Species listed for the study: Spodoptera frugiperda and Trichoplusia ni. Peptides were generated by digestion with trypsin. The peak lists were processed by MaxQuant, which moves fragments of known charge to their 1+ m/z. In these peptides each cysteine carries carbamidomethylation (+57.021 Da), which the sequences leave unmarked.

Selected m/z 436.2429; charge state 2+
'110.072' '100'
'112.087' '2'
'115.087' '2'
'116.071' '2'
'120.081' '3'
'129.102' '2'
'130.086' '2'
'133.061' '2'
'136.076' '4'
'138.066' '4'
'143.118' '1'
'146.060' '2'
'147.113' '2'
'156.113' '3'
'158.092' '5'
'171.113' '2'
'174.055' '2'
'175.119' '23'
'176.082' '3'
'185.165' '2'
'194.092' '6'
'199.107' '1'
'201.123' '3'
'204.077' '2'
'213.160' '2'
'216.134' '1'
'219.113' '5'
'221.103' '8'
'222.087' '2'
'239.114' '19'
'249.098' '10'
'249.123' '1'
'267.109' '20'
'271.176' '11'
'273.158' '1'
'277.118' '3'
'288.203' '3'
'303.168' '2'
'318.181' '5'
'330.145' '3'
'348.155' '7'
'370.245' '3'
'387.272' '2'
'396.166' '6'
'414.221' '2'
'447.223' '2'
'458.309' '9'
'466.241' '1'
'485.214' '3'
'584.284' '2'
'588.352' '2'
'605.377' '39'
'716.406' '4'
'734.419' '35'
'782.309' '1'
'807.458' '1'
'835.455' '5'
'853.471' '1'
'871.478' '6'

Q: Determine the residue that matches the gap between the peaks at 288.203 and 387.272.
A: Observed 99.069, residue mass 99.068, matched to valine (V).

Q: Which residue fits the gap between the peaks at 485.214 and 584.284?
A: The step is 99.070; valine (V) has residue mass 99.068 and matches it.

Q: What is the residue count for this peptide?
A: A total of 7 residues.

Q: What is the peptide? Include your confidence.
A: HEFAVLR
Reliability: almost certain

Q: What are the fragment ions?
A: 175.119 (y1 +R); 288.203 (y2 +L); 387.272 (y3 +V); 458.309 (y4 +A); 605.377 (y5 +F); 734.419 (y6 +E); 267.109 (b2 +HE); 485.214 (b4 +FA); 584.284 (b5 +V); 158.092 (y1-NH3); 271.176 (y2-NH3); 370.245 (y3-NH3); 588.352 (y5-NH3); 716.406 (y6-H2O); 249.098 (b2-H2O); 396.166 (b3-H2O); 239.114 (a2); 871.478 (precursor); 143.118 (internal AV-CO); 171.113 (internal AV); 185.165 (internal VL-CO); 213.160 (internal VL); 219.113 (internal FA); 249.123 (internal EF-CO); 277.118 (internal EF); 318.181 (internal FAV); 330.145 (internal EFA-H2O); 348.155 (internal EFA); 447.223 (internal EFAV); 110.072 (imm. H); 112.087 (imm. R-NH3); 120.081 (imm. F)

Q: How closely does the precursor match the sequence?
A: Against the calculated m/z of 436.2429, the error is +0.1 ppm.

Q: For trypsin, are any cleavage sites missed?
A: Zero missed sites.